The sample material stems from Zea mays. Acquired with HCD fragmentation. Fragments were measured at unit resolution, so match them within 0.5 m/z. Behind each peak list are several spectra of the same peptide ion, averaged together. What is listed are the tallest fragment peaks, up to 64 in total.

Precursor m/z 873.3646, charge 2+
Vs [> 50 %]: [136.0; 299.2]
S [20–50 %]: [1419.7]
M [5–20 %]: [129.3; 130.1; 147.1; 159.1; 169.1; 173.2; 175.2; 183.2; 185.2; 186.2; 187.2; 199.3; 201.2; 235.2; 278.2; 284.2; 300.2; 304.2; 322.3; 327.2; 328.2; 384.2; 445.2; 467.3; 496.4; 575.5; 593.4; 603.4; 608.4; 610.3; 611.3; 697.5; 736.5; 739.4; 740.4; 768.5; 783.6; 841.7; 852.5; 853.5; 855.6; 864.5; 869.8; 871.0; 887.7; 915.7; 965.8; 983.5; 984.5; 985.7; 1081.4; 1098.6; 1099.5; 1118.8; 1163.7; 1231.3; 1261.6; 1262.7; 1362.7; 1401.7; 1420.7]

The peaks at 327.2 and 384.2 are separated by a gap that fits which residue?
The interval measures 57.0 and matches glycine (G), residue mass 57.0.

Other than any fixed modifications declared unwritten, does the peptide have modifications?
Modifications to report: none.

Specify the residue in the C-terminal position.
Lysine, i.e. K.

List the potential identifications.
  YYGTYDMLENSMMK 99%

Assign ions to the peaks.
y1	147.1
y2	278.2
a2	299.2
b2	327.2
b3	384.2
b4-H2O	467.3
y4	496.4
y5-NH3	593.4
y5	610.3
y5+i	611.3
y6	739.4
y6+i	740.4
y7	852.5
y7+i	853.5
precursor-H2O(2+)	864.5
y8	983.5
y8+i	984.5
y9-NH3	1081.4
y9	1098.6
y9+i	1099.5
y10	1261.6
y10+i	1262.7
y11	1362.7
y12-H2O	1401.7
y12	1419.7
y12+i	1420.7

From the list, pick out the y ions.
y1, y2, y4, y5, y6, y7, y8, y9, y10, y11 and y12.

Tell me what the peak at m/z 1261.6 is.
The annotation at m/z 1261.6 is y10, which stands for the last 10 residues (YDMLENSMMK), charge 1+.

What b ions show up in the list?
b2 and b3.